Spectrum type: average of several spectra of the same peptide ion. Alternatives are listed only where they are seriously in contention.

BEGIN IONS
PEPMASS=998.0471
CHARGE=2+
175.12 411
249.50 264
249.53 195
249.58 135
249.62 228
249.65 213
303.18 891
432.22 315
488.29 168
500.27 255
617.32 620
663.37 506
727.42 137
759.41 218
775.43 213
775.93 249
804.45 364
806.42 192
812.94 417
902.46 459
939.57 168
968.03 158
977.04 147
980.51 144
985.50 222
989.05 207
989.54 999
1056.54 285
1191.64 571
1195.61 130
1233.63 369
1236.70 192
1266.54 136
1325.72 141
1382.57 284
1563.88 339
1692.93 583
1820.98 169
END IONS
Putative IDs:
#1 LKEVAEIRAPEVVEEQR (prob. 0.99)
PTMs: none; Intensity explained: 53%; Cleavages seen: 8 of 16; Order taken from the database: L1-E3, V4-E6, I7-R8, P10-E11, V12-E14
Peak annotations: y1 (175.12) | y2 (303.18) | y3 (432.22) | y6 (759.41) | y8 (985.50) | y9 (1056.54) | y11 (1325.72) | y11++ (663.37) | y14++ (812.94) | b8 (939.57) | b11 (1236.70) | b14 (1563.88) | b15 (1692.93) | b16 (1820.98) | y10-NH3 (1195.61) | precursor-H2O++ (989.05) | precursor-NH3++ (989.54)

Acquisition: Origin (species): Escherichia coli. Fragmentation was carried out by HCD.